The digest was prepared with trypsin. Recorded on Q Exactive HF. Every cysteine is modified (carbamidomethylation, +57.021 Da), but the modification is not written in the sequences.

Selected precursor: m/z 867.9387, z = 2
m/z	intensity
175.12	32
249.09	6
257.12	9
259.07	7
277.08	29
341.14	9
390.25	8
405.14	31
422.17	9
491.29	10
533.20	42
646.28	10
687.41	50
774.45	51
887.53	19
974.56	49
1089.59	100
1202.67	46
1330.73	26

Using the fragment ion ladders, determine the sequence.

The precursor's neutral mass is 1733.863 Da, given m/z 867.9387 and charge 2+.

y ions in order from the C-terminus, measured from water plus a proton (19.018):
y1 175.12: +156.10 = R
y3 390.25: +215.13 = possibly K + S (order not shown)
y4 491.29: +101.04 = T
y6 687.41: +196.12 = possibly P + V (order not shown)
y7 774.45: +87.04 = S
y8 887.53: +113.08 = L/I
y9 974.56: +87.03 = S
y10 1089.59: +115.03 = D
y11 1202.67: +113.08 = L/I
y12 1330.73: +128.06 = Q
Subtract the last y ion from the whole peptide (MH+): 404.14 = a gap, not read here

b series (read from the N-terminus; start 1.007, a proton):
b2 277.08: +276.07 = possibly E + M(+15.99) (order not shown)
b3 405.14: +128.06 = Q
b4 533.20: +128.06 = Q
b5 646.28: +113.08 = L/I

Reading, N- to C-terminus: <276.07>QQLDSLS<196.12>T<215.13>R (unresolved stretches are given as masses). L = Leu or Ile.

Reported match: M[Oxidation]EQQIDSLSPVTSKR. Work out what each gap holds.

276.07 Da is M[Oxidation]E, whose residues add up to 276.078.
196.12 Da is PV, whose residues add up to 196.121.
215.13 Da is SK, whose residues add up to 215.127.
The peptide's calculated mass is 1733.862 Da.

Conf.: high
Annotated peaks: 1089.59 is y10, 774.45 is y7, 687.41 is y6, 974.56 is y9, 1202.67 is y11, 533.20 is b4, 175.12 is y1, 405.14 is b3, 277.08 is b2, 1330.73 is y12, 887.53 is y8, 491.29 is y4, 646.28 is b5, 257.12 is QQ internal, 341.14 is b3-CH4SO, 390.25 is y3, 259.07 is b2-H2O, 249.09 is a2